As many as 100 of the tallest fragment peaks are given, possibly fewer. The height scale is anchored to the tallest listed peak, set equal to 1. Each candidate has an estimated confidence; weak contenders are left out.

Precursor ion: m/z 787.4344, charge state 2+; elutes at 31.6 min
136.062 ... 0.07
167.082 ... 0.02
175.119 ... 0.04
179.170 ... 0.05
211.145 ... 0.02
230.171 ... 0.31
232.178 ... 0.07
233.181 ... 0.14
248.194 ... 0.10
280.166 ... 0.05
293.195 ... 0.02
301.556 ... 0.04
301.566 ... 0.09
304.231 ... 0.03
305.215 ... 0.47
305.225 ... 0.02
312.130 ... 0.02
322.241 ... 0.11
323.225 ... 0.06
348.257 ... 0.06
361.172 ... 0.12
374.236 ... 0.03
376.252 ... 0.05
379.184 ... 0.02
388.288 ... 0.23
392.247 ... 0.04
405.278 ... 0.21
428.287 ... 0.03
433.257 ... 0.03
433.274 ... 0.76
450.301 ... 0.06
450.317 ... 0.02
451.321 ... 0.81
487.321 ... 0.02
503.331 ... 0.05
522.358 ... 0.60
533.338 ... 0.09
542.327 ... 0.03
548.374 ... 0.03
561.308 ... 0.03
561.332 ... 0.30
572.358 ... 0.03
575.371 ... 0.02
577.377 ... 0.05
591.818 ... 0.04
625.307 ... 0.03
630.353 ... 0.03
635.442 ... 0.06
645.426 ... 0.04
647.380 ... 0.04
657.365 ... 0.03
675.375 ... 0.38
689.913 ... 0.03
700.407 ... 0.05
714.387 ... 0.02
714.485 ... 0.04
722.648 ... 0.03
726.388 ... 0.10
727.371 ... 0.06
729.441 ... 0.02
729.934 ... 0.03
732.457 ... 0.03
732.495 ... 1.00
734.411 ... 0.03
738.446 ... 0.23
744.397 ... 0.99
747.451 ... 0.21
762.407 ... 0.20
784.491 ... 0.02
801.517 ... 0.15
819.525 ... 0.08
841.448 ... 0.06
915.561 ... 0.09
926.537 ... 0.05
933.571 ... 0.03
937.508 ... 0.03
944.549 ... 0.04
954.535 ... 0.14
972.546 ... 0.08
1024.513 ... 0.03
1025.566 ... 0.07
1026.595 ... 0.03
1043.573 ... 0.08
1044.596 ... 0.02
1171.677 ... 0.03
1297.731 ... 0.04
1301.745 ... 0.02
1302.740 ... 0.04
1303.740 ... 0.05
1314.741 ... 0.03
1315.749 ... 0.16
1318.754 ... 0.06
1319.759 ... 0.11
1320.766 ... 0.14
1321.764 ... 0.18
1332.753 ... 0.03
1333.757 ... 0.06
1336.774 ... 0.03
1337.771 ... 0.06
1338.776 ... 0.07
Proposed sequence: [TMTpro]-QQNS[Phospho]PLAK[TMTpro] (0.99)
Calculated monoisotopic mass: 1572.8522 Da
Bonds covered: 7 of 7
Protein match: Misshapen-like kinase 1 (Mink1, Q9JM52)
Residues: 534-541
Species: Mus musculus
Residues the ladder does not order: none
Annotated peaks: [(451.321, "y1"), (522.358, "y2"), (635.442, "y3"), (732.495, "y4"), (433.274, "b1"), (561.332, "b2"), (675.375, "b3"), (714.485, "y4-H2O"), (801.517, "y5-H3PO4"), (915.561, "y6-H3PO4"), (657.365, "b3-H2O"), (744.397, "b4-H3PO4"), (841.448, "b5-H3PO4"), (954.535, "b6-H3PO4"), (1025.566, "b7-H3PO4"), (405.278, "a1"), (533.338, "a2"), (647.380, "a3"), (738.446, "prec-H3PO4 2+"), (211.145, "int. PL"), (305.215, "cleaved tag")]

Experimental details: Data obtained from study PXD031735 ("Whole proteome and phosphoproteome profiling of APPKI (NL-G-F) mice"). The sample under study is from Mus musculus. Recorded for this sample: material: brain. The sample was digested using trypsin. Instrument: Q Exactive HF; fragmentation: HCD.